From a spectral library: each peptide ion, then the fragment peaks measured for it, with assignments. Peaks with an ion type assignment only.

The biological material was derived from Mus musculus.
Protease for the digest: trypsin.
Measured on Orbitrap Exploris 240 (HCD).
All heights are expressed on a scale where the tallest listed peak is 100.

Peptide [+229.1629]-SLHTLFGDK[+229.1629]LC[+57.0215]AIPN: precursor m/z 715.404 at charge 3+
110.071/14 <imm H>
120.081/9 <imm F>
133.061/11 <y1>
213.087/17 <y2-NH3>
230.113/100 <y2>
230.170/27 <whole tag>
284.176/22 <b3(2+)>
317.202/9 <b1>
325.695/22 <b4-H2O(2+)>
334.700/41 <b4(2+)>
382.237/10 <b5-H2O(2+)>
391.242/11 <b5(2+)>
402.291/5 <a2>
430.286/20 <b2>
464.777/5 <b6(2+)>
530.313/5 <internal GDK[+229.1629]>
539.350/6 <a3>
550.801/5 <b8(2+)>
567.345/18 <b3>
650.382/10 <b4-H2O>
668.393/13 <b4>
729.429/11 <b9(2+)>
781.477/9 <b5>
785.971/10 <b10(2+)>
865.987/30 <b11(2+)>
901.505/22 <b12(2+)>
1100.593/10 <b8>
Probability correct: 99%

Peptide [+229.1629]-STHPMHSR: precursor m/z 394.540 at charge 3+
110.071/100 <imm H>
112.087/4 <imm R-NH3>
158.092/5 <y1-NH3>
175.119/20 <y1>
191.103/2 <y3-H2O(2+)>
200.108/6 <y3(2+)>
201.106/16 <internal PM-CO>
225.098/4 <internal HS>
229.101/2 <internal PM>
230.170/12 <whole tag>
262.151/12 <y2>
265.629/4 <y4(2+)>
269.106/7 <internal MH>
278.158/5 <b3(2+)>
289.208/2 <a1>
314.155/15 <y5(2+)>
317.202/18 <b1>
366.159/4 <internal HPM>
381.198/4 <y3-H2O>
382.184/11 <y3-NH3>
390.255/17 <a2>
399.210/42 <y3>
400.239/13 <b2-H2O>
418.250/43 <b2>
512.240/3 <y4-H2O>
513.222/3 <y4-NH3>
527.314/28 <a3>
530.250/38 <y4>
537.298/5 <b3-H2O>
555.309/21 <b3>
610.276/4 <y5-NH3>
627.303/40 <y5>
Probability correct: 99%

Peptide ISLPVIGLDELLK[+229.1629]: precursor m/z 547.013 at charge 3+
143.118/7 <internal IG-CO>
169.133/22 <internal PV-CO>
171.113/8 <internal IG>
173.129/4 <a2>
183.113/4 <b2-H2O>
183.149/2 <internal LP-CO>
197.128/28 <internal PV>
201.123/9 <b2>
211.144/2 <internal LP>
217.082/4 <internal DE-CO>
229.118/4 <internal LD>
230.170/16 <whole tag>
245.077/15 <internal DE>
245.183/2 <y2(2+)>
280.165/2 <internal SLP-H2O>
284.197/2 <internal IGL>
286.139/7 <internal GLD>
296.197/7 <b3-H2O>
298.177/2 <internal SLP>
310.212/15 <internal LPV>
358.161/5 <internal LDE>
359.250/3 <y1-NH3>
367.233/11 <internal PVIG>
376.275/100 <y1>
397.244/6 <internal SLPV>
399.224/4 <internal IGLD>
415.182/4 <internal GLDE>
423.296/5 <internal LPVI>
480.317/5 <internal PVIGL>
489.360/94 <y2>
492.318/8 <b5-H2O>
510.328/5 <b5>
595.342/8 <internal PVIGLD>
602.443/21 <y3>
605.401/3 <b6-H2O>
662.423/2 <b7-H2O>
680.434/3 <b7>
713.476/4 <y4-H2O>
731.485/8 <y4>
846.513/12 <y5>
959.600/2 <y6>
1016.618/7 <y7>
1129.700/4 <y8>
Probability correct: 99%